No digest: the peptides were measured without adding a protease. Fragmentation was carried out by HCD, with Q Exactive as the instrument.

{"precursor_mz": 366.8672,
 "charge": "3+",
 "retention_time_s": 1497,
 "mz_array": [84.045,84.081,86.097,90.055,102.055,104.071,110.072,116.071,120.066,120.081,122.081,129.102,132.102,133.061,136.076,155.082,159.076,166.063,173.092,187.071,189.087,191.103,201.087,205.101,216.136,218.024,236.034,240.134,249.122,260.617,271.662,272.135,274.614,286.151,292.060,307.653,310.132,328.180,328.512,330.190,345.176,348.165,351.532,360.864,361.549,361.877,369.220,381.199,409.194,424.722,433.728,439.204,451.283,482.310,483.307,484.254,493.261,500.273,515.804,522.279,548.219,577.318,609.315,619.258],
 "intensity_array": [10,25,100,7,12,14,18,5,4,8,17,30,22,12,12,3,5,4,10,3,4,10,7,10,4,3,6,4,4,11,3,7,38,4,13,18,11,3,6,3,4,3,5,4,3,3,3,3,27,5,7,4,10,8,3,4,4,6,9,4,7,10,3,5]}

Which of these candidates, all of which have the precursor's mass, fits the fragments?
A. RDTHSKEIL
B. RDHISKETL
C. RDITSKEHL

B = RDHISKETL.

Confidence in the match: 0.99
Annotated peaks:
y1 132.102
y5 577.318
b2 272.135
b3 409.194
b3^2 205.101
b4 522.279
b5 609.315
b7^2 433.728
b8^2 484.254
b7-18^2 424.722
a3 381.199
parent-18^3 360.864
int(SKE) 345.176
immonium E-18 84.045
immonium K-17 84.081
immonium L/I 86.097
immonium E 102.055
immonium H 110.072